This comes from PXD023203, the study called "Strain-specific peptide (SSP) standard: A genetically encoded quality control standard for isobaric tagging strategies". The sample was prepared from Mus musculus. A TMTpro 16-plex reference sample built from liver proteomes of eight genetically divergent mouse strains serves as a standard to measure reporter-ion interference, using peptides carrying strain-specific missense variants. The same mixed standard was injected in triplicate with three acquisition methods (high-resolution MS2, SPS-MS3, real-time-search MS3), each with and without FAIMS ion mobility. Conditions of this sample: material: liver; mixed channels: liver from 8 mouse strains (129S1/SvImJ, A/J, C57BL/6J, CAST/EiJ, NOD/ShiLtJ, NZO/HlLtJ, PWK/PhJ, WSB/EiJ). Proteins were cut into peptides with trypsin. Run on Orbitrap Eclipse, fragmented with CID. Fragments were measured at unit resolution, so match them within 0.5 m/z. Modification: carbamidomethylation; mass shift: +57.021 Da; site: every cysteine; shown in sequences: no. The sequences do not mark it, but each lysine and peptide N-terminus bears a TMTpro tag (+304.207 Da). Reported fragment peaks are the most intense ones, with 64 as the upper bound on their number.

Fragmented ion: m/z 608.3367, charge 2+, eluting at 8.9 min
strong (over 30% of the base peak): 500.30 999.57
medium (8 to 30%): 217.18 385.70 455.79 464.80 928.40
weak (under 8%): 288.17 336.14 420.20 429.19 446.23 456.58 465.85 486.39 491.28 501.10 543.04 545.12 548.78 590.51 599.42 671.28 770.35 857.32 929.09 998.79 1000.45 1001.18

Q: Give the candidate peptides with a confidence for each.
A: THQVSAAPT - confident

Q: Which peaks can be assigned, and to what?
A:
* 217.18 = y2
* 288.17 = y3
* 671.28 = b3
* 770.35 = b4
* 385.70 = b4²⁺
* 857.32 = b5
* 928.40 = b6
* 464.80 = b6²⁺
* 999.57 = b7
* 500.30 = b7²⁺
* 548.78 = b8²⁺
* 455.79 = b6-H2O²⁺
* 599.42 = precursor-H2O²⁺
* 1000.45 = b7 isotope

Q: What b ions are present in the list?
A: b3, b4, b5, b6, b7 and b8.

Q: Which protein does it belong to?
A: Sterol carrier protein 2 (Scp2, P32020), residues 416 to 424.